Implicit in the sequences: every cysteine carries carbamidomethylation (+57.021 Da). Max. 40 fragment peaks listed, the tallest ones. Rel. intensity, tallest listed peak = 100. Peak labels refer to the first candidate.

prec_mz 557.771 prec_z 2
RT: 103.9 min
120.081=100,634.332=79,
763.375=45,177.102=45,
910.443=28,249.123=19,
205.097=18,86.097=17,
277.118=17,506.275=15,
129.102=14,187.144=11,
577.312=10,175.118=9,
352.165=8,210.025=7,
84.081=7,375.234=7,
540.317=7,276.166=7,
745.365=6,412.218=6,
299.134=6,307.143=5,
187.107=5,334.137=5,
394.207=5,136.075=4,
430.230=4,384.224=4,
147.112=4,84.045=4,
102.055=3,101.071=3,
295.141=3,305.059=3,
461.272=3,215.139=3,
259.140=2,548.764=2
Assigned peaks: 175.118 (y1 +R), 276.166 (y2 +T), 375.234 (y3 +V), 506.275 (y4 +M), 577.312 (y5 +A), 634.332 (y6 +G), 763.375 (y7 +E), 910.443 (y8 +F), 205.097 (b2 +GF), 352.165 (b3 +F), 259.140 (y2-NH3), 745.365 (y7-H2O), 177.102 (a2), 548.764 (precursor-H2O++), 249.123 (int FE-CO), 277.118 (int FE), 295.141 (int FF), 334.137 (int FEG), 84.045 (immonium E-H2O), 102.055 (immonium E), 120.081 (immonium F)
Best match: GFFEGAMVTR
Posterior probability: 0.99
Modified residues: none
Monoisotopic mass: 1113.5277 Da
Protein: Coatomer subunit alpha (alphaCOP, O77285)
Residues: 815-824
Protein's organism: Drosophila melanogaster
Order not shown by the fragments: G1-F2

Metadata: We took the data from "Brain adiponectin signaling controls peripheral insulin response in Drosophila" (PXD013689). The sample comes from Drosophila melanogaster. Proteins were cut into peptides with trypsin. MS used: Q Exactive.